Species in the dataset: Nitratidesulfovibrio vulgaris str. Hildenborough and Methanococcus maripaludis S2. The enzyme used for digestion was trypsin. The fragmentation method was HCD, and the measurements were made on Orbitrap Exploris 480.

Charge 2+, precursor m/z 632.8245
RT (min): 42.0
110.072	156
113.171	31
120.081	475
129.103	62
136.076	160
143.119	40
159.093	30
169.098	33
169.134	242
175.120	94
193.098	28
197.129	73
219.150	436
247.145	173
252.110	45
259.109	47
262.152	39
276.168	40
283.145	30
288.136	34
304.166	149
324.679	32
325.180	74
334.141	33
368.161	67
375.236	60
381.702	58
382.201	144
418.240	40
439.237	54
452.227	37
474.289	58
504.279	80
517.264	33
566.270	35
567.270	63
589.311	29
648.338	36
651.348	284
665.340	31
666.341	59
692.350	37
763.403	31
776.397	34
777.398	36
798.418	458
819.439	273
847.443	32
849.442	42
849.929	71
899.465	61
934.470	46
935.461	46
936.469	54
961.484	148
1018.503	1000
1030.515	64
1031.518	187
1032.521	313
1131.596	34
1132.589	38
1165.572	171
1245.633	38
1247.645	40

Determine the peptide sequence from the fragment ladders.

The precursor's neutral mass is 1263.634 Da, given m/z 632.8245 and charge 2+.

Start at 19.018 (water plus a proton) and follow the y series from the C-terminus:
y1 175.120: +156.102 = R
y2 262.152: +87.032 = S
y3 375.236: +113.084 = L/I
y4 504.279: +129.043 = E
y5 651.348: +147.069 = F
y6 798.418: +147.070 = F
y7 961.484: +163.066 = Y
y8 1018.503: +57.019 = G
y9 1165.572: +147.069 = F
Step from the last y ion to MH+: 99.07 = V

b series, N-terminal end first, starting from the mass of a proton (1.007):
b2 247.145: +246.138 = perhaps F + V (order unknown)
b3 304.166: +57.021 = G

It matches VFGYFFELSR, which is 1263.629 Da by calculation. The mass differences alone cannot distinguish L from I.

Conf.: high
What each peak is: y1 = 175.120, y2 = 262.152, y3 = 375.236, y4 = 504.279, y5 = 651.348, y6 = 798.418, y7 = 961.484, y8 = 1018.503, y9 = 1165.572, b2 = 247.145, b3 = 304.166, a2 = 219.150, a3 = 276.168, internal FGY = 368.161, imm(F) = 120.081, imm(Y) = 136.076